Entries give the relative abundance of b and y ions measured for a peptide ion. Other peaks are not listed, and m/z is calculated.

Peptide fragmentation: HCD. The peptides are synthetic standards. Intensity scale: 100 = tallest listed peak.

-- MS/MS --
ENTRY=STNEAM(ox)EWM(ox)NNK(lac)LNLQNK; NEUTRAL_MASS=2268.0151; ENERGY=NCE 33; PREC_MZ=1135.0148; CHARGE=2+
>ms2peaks
• 147.113 [24] (y1)
• 261.156 [100] (y2)
• 389.214 [32] (y3)
• 502.298 [73] (y4)
• 616.341 [87] (y5)
• 729.425 [82] (y6)
• 929.541 [34] (y7)
• 1157.627 [30] (y9)
• 1304.663 [42] (y10)
• 1490.742 [43] (y11)
• 1619.785 [18] (y12)

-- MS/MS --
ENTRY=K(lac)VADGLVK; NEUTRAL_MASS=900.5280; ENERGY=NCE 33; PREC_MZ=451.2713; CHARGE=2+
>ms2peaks
• 147.113 [40] (y1)
• 246.181 [29] (y2)
• 300.192 [14] (b2)
• 359.265 [3] (y3)
• 371.229 [9] (b3)
• 416.287 [28] (y4)
• 486.256 [4] (b4)
• 531.314 [13] (y5)
• 543.277 [5] (b5)
• 602.351 [100] (y6)
• 656.361 [4] (b6)
• 701.419 [38] (y7)

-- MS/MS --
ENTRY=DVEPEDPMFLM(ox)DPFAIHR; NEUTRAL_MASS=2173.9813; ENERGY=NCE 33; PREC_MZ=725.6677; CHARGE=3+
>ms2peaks
• 175.119 [19] (y1)
• 215.103 [48] (b2)
• 312.178 [18] (y2)
• 344.145 [5] (b3)
• 370.714 [12] (y6++)
• 425.262 [11] (y3)
• 428.227 [3] (y7++)
• 496.299 [13] (y4)
• 558.287 [2] (y9++)
• 631.821 [5] (y10++)
• 643.367 [9] (y5)
• 697.341 [3] (y11++)
• 740.420 [100] (y6)
• 745.868 [23] (y12++)
• 803.381 [3] (y13++)
• 855.447 [21] (y7)
• 916.429 [8] (y15++)
• 1002.483 [18] (y8)
• 1115.567 [15] (y9)
• 1262.635 [14] (y10)
• 1393.676 [3] (y11)
• 1490.728 [7] (y12)
• 1605.755 [1] (y13)

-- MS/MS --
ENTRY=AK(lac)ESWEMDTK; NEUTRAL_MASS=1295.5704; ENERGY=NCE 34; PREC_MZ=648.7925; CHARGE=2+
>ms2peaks
• 147.113 [37] (y1)
• 248.160 [58] (y2)
• 272.160 [73] (b2)
• 363.187 [27] (y3)
• 401.203 [17] (b3)
• 488.235 [4] (b4)
• 494.228 [38] (y4)
• 613.274 [4] (y9++)
• 623.271 [30] (y5)
• 809.350 [26] (y6)
• 896.382 [73] (y7)
• 1025.424 [100] (y8)

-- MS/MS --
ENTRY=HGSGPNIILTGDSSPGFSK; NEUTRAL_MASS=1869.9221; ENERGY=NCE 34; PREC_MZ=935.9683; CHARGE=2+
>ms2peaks
• 147.113 [42] (y1)
• 195.088 [34] (b2)
• 234.145 [39] (y2)
• 339.141 [22] (b4)
• 535.287 [100] (y5)
• 663.321 [41] (b7)
• 709.352 [24] (y7)
• 776.405 [24] (b8)
• 881.400 [18] (y9)
• 889.489 [26] (b9)
• 982.448 [20] (y10)
• 1095.532 [29] (y11)

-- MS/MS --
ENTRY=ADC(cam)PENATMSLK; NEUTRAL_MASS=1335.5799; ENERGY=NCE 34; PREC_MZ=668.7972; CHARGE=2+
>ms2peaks
• 147.113 [46] (y1)
• 187.071 [9] (b2)
• 260.197 [12] (y2)
• 347.102 [21] (b3)
• 347.229 [18] (y3)
• 478.269 [9] (y4)
• 495.750 [8] (y9++)
• 575.765 [10] (y10++)
• 579.317 [11] (y5)
• 650.354 [12] (y6)
• 764.397 [21] (y7)
• 893.440 [23] (y8)
• 990.492 [100] (y9)

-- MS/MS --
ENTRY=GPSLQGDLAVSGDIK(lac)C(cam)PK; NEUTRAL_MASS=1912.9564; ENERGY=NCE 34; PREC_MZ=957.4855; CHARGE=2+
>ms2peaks
• 147.113 [61] (y1)
• 155.081 [45] (b2)
• 242.114 [91] (b3)
• 244.166 [100] (y2)
• 355.198 [27] (b4)
• 483.256 [15] (b5)
• 540.278 [6] (b6)
• 573.795 [7] (y10++)
• 1431.715 [12] (y13)